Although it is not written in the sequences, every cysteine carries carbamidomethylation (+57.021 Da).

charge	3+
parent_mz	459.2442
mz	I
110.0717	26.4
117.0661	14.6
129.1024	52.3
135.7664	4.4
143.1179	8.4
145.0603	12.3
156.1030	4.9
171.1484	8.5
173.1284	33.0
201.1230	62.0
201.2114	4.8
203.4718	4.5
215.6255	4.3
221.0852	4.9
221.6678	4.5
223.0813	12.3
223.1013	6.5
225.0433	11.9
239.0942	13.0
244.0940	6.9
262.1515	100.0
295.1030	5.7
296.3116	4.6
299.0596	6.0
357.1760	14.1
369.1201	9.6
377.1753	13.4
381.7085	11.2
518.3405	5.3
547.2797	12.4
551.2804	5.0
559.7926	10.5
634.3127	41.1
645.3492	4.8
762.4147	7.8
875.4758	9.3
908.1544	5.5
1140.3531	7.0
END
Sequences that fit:
- SGLNELKSAVDSR 99%
Molecular formula: C56H98N18O22
Calculated mass: 1374.7103 Da
Bond coverage: 7 of 12
From protein: Uncharacterized protein (NVIE_014250, A0A060HK41)
Species: Nitrososphaera viennensis
Neutral mass: 1374.711 Da
Assigned peaks: 262.15 (y2) | 634.31 (y6) | 117.07 (a2) | 357.18 (internal LNE) | 377.18 (y3) | 547.28 (y5) | 145.06 (b2) | 381.71 (y7++) | 559.79 (y10++) | 762.41 (y7) | 551.28 (y10-NH3++)

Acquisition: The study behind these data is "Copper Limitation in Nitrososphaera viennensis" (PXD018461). Species sampled: Nitrososphaera viennensis EN76. Recorded for this sample: strain: EN76; material: cells; treatment: copper limitation (TETA chelator); time: 13 days; extract: TRIzol protein extract. Digested with trypsin. Data were collected on Q Exactive Plus. The peak lists were processed by MaxQuant, which moves fragments of known charge to their 1+ m/z.